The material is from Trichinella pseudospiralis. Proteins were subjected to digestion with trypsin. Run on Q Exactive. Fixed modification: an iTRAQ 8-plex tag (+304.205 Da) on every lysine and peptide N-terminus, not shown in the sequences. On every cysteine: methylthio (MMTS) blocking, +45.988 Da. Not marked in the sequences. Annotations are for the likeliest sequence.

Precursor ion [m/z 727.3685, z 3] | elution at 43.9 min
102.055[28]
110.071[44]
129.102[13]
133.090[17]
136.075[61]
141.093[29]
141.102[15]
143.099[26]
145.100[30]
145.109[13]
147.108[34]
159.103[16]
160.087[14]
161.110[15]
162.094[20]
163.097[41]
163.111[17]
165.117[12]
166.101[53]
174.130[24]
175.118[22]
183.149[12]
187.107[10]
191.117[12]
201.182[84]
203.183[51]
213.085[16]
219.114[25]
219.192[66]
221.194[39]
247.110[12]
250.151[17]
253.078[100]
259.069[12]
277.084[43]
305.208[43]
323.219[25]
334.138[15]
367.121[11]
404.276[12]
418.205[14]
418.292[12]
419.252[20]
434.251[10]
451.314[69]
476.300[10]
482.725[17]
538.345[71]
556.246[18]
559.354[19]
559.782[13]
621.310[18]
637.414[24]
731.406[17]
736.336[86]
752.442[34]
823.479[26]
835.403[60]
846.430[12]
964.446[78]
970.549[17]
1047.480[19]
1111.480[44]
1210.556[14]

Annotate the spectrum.
y1+ 451.314
y2+ 538.345
y3+ 637.414
y4+ 752.442
y5+ 823.479
y6+ 970.549
b1+ 419.252
b3+ 621.310
b4+ 736.336
b5+ 835.403
b6+ 964.446
b7+ 1111.480
b8+ 1210.556
b7-CH4SO+ 1047.480
internal-FAD 334.138
imm E 102.055
intact tag 305.208

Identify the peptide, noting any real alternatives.
- NSDDVEM(ox)VFADVSK | 99%

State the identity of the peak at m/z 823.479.
m/z 823.479 represents y5+, namely the last 5 residues (ADVSK), charge 1+.

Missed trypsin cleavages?
It has none.

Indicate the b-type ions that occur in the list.
b1, b3, b4, b5, b6, b7 and b8.